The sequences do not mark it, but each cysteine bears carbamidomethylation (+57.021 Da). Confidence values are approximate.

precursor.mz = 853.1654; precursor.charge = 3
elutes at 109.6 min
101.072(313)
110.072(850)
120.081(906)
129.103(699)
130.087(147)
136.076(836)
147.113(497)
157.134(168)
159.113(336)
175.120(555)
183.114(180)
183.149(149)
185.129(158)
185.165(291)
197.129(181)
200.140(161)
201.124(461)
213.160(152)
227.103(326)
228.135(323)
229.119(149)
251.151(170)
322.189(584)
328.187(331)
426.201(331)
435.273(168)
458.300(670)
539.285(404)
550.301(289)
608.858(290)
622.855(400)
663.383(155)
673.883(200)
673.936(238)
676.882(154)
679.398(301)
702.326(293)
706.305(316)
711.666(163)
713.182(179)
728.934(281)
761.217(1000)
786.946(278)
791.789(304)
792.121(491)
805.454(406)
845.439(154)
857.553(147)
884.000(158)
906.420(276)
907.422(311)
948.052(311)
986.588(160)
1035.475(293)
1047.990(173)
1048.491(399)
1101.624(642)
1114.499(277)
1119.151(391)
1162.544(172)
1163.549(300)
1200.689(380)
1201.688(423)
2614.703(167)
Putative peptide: IAHLDLKPENILVDESLAKPTIK
Reliability: 0.99
Modifications: none
Intensity explained: 41%
Cleavages seen: 13 of 22
Protein match: Triple functional domain protein (TRIO, O75962)
Residues: 2911-2933
Species: Homo sapiens
Residues the ladder does not order: I1-A2, P8-I11, S16-K19, P20-I22
Peak labels: 110.072 imm. H; 129.103 y1-H2O; 458.300 y4; 1101.624 y10; 322.189 b3; 147.113 y1; 792.121 y21³⁺ 13C; 1201.688 y11 13C; 622.855 b11²⁺; 1200.689 y11; 328.187 internal LVD; 948.052 y17²⁺; 791.789 y21³⁺; 679.398 b12²⁺; 550.301 b5; 728.934 b13²⁺; 157.134 a2; 435.273 b4; 986.588 y9; 185.129 b2; 884.000 y16²⁺; 663.383 b6; 130.087 y1-NH3; 857.553 y8

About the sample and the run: The sample analysed here came from Homo sapiens. Sample conditions: strain: SH-SY5Y; material: cells; genotype: tetracycline-inducible TrkA expression, induced; treatment: NGF, unstimulated control (SILAC mix); method: Q Exactive, triple SILAC labelling; extract: TrkA interactome pull-down; silac time points: 0, 5, 10 min. The protease used was trypsin. Precursor fragmentation: HCD.